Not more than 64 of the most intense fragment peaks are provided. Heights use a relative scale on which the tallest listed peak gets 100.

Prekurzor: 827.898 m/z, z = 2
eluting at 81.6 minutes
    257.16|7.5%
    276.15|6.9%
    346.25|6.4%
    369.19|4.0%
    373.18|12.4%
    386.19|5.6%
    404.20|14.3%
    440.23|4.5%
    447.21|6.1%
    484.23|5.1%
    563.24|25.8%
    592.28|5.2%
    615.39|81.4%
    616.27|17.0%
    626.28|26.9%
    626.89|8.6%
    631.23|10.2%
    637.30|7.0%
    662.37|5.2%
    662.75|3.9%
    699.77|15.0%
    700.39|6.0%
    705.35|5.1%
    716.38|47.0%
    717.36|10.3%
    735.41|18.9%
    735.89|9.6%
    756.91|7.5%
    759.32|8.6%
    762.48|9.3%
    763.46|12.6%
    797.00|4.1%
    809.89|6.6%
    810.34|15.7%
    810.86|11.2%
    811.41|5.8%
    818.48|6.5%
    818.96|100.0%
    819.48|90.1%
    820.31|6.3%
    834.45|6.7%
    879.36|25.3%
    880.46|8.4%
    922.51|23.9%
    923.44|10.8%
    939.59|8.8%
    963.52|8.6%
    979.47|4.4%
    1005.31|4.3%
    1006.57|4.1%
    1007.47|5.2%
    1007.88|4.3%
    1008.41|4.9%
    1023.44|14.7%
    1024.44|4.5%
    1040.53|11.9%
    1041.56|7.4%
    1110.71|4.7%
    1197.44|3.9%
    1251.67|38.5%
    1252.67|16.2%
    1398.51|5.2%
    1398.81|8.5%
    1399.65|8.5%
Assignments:
mz,ion
346.25,y3
447.21,y4
615.39,y6
716.38,y7
879.36,y8
440.23,y8²⁺
1007.47,y9
1251.67,y11
626.28,y11²⁺
1398.81,y12
699.77,y12²⁺
257.16,b2
404.20,b3
939.59,b7
1040.53,b8
386.19,b3-H2O
484.23,b4-NH3
631.23,b5-NH3
759.32,b6-NH3
922.51,b7-NH3
1023.44,b8-NH3
818.96,prec-H2O²⁺
616.27,y6 isotope
717.36,y7 isotope
880.46,y8 isotope
923.44,b7-NH3 isotope
1024.44,b8-NH3 isotope
1041.56,b8 isotope
1252.67,y11 isotope
1399.65,y12 isotope
Possible sequences:
1. QQFPFQYTPATNGR (high, 99%)
Elemental formula: C75H107N21O22
Theoretical neutral mass: 1653.7900 Da
Intensity explained: 62%
Cleavages seen: 8 of 13
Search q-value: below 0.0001

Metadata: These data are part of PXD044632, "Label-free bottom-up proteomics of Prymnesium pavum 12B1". Species of origin: Prymnesium parvum. Proteins were proteolysed with trypsin. Spectra were acquired by CID fragmentation; the instrument was Orbitrap Fusion. Fragment m/z values are accurate only to about 0.5.